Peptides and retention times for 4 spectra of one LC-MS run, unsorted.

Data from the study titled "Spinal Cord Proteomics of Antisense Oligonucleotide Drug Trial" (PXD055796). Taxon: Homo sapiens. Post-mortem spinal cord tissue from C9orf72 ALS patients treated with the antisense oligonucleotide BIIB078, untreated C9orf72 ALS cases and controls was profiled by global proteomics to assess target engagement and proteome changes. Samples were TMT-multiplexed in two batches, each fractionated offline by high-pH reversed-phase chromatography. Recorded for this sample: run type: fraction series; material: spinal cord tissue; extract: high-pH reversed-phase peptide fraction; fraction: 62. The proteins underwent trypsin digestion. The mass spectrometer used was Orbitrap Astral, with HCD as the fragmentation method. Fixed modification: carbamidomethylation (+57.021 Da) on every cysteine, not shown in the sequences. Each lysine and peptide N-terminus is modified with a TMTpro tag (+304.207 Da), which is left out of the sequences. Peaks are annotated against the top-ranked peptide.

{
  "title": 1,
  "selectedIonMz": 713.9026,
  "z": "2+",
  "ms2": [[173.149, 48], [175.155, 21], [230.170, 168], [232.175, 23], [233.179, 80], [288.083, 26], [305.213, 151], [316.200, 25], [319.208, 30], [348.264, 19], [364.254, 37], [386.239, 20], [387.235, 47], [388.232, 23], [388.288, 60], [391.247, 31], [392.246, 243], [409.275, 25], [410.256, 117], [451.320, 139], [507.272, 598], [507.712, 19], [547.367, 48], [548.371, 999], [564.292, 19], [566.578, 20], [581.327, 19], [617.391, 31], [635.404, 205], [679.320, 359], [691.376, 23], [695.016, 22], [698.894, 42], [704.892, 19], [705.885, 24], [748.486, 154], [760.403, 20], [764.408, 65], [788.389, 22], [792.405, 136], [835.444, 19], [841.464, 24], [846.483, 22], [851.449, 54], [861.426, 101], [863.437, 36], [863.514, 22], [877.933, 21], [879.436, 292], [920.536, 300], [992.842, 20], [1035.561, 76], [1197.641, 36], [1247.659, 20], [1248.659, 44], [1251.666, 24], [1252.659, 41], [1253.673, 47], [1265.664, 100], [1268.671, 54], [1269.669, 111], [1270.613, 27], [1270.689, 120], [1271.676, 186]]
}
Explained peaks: 548.371 = y2; 507.272 = b2; 679.320 = b4; 920.536 = y6; 879.436 = b6; 392.246 = b1; 635.404 = y3; 748.486 = y4; 305.213 = whole tag; 451.320 = y1; 792.405 = b5; 861.426 = b6-H2O; 1035.561 = y7; 764.408 = a5; 364.254 = a1; 617.391 = y3-H2O; 288.083 = int N(+0.98)GD; 846.483 = y5-NH3; 863.514 = y5; 704.892 = precursor-H2O(2+); 564.292 = b3
Potential peptides:
* SN(+0.98)GDLSPK: almost certain, 99%
Eluted at 2.8 min

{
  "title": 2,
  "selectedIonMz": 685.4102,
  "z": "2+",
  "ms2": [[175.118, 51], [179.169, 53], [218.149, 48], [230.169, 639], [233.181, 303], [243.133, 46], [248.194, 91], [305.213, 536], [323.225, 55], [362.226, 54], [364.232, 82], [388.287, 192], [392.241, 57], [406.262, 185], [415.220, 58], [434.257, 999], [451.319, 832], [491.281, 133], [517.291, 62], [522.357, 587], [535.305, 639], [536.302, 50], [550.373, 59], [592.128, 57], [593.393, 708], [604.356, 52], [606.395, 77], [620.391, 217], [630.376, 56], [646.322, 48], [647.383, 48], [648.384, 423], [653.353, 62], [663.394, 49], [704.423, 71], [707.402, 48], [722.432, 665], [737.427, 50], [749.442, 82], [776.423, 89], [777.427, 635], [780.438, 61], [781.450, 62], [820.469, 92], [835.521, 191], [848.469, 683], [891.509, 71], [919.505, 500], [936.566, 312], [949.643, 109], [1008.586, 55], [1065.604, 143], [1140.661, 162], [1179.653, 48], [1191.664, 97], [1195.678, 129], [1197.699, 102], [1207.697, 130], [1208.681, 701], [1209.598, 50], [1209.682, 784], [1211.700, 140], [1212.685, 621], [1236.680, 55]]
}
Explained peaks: 434.257 = b1; 451.319 = y1; 593.393 = y3; 848.469 = b5; 722.432 = y4; 535.305 = b2; 777.427 = b4; 522.357 = y2; 305.213 = whole tag; 919.505 = b6; 648.384 = b3; 936.566 = y6; 620.391 = a3; 835.521 = y5; 406.262 = a1; 820.469 = a5; 704.423 = y4-H2O; 891.509 = a6; 517.291 = b2-H2O; 415.220 = int TIEA; 630.376 = b3-H2O; 243.133 = int IE
Potential peptides:
* ETIEAAK: almost certain, 99%
Eluted at 2.9 min

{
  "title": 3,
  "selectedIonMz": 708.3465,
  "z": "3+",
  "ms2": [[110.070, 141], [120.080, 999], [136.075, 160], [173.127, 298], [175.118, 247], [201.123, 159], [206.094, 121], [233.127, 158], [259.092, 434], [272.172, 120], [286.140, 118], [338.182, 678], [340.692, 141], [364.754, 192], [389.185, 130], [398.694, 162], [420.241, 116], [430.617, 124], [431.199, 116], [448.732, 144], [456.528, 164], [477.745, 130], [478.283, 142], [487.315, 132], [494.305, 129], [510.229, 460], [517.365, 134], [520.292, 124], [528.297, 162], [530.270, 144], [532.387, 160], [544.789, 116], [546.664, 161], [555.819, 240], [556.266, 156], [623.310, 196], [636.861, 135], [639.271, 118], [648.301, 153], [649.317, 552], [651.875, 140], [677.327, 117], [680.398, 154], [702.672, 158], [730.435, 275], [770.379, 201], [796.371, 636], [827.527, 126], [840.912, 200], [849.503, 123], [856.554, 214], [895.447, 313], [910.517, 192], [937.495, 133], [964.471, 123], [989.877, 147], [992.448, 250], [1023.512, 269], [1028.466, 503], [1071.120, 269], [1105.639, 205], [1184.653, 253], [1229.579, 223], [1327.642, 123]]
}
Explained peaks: 120.080 = imm(F); 338.182 = y2; 796.371 = b5; 649.317 = b4; 1028.466 = y8; 510.229 = y4; 895.447 = b6; 175.118 = y1; 770.379 = y6; 623.310 = y5; 136.075 = imm(Y); 702.672 = precursor-NH3(3+); 964.471 = b7-H2O; 1327.642 = y11; 286.140 = int LGD; 420.241 = b1
Potential peptides:
* N(+0.98)GDGFVSLEEFLGDYR: almost certain, 99%
Eluted at 15.1 min

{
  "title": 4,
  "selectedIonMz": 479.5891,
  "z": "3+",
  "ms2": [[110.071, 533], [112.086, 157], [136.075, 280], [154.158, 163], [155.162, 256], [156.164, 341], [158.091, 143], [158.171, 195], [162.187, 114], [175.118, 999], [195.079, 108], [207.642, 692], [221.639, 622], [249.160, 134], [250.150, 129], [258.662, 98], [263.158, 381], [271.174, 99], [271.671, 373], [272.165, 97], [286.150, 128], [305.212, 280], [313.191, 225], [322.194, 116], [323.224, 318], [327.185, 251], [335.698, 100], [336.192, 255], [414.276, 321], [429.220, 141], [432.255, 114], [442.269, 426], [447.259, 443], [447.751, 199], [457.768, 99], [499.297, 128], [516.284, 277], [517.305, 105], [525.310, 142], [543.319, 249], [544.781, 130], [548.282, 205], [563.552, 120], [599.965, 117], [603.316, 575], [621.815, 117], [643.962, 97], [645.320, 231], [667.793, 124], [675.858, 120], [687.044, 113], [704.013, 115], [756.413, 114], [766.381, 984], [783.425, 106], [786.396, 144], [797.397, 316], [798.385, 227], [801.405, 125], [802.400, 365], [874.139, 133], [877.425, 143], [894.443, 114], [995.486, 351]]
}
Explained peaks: 175.118 = y1; 766.381 = y6; 221.639 = b1(2+); 603.316 = y5; 110.071 = imm(H); 442.269 = b1; 263.158 = b2-H2O(2+); 995.486 = y8; 414.276 = a1; 136.075 = imm(Y); 305.212 = whole tag; 516.284 = y4; 336.192 = b3(2+); 327.185 = b3-H2O(2+); 543.319 = b2; 112.086 = imm(R-NH3); 158.091 = y1-NH3; 525.310 = b2-H2O; 894.443 = y7; 271.174 = y2-NH3; 272.165 = b2(2+)
Potential peptides:
* HTQYSNNIR: almost certain, 99%
Eluted at 1.4 min